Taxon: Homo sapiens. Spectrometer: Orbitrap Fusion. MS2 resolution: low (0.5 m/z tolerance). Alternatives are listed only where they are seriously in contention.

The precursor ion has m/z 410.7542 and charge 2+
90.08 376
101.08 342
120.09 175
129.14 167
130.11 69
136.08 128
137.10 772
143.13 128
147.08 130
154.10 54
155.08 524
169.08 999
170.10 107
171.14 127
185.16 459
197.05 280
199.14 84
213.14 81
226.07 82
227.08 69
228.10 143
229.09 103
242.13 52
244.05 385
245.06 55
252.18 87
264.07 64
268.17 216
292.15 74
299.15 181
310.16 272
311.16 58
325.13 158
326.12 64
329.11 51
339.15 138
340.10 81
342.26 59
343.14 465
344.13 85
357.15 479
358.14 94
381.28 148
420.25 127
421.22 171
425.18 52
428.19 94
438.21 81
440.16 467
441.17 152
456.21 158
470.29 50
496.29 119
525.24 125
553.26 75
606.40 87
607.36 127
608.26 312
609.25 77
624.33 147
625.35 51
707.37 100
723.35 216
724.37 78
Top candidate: PVQDLIK[Label:13C(6)15N(2)] (high)
Modified residues: a heavy SILAC label on K7 | Elemental formula: C31[13C]6H65N7[15N]2O11 | Calculated mass: 819.4946 Da | Explained intensity: 39% | Species: Homo sapiens | Observed mass: 819.494 Da | Residues the ladder does not order: none
Annotation:
m/z 169.08: a2+
m/z 137.10: y1-H2O+
m/z 155.08: y1+
m/z 440.16: b4+
m/z 197.05: b2+
m/z 723.35: y6+
m/z 268.17: y2+
m/z 325.13: b3+
m/z 441.17: b4+ M+1
m/z 381.28: y3+
m/z 624.33: y5+
m/z 525.24: a5+
m/z 496.29: y4+
m/z 724.37: y6+ M+1
m/z 553.26: b5+
m/z 625.35: y5+ M+1